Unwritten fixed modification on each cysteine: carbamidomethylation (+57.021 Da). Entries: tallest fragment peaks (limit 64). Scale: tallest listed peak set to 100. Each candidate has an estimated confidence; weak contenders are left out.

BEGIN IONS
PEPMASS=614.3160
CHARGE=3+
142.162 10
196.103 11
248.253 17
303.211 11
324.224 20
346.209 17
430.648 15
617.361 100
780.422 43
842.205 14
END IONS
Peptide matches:
1. PLLTDTEQYYSALAQK (0.90)
Modified residues: none
Chemical formula: C83H129N19O28
Calculated monoisotopic mass: 1839.9254 Da
Precursor mass error: +0.4 ppm
Intensity explained: 70%
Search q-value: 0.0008
Protein: Cullin-2 (cul-2, Q17390)
Position in protein: 243-258
Taxon: Caenorhabditis elegans
Residues the ladder does not order: P1-L3, T4-Y9, S11-L13, A14-K16
Interpreted peaks:
y3: 346.209
y6: 617.361
y7: 780.422
b3: 324.224

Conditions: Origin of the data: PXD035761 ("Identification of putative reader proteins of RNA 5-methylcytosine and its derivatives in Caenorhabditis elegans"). Species of origin: Caenorhabditis elegans. Protease used: trypsin. Analysis was carried out on Q Exactive. These are deconvoluted peaks, so an ion of higher charge, the precursor included, can appear at its 1+ m/z.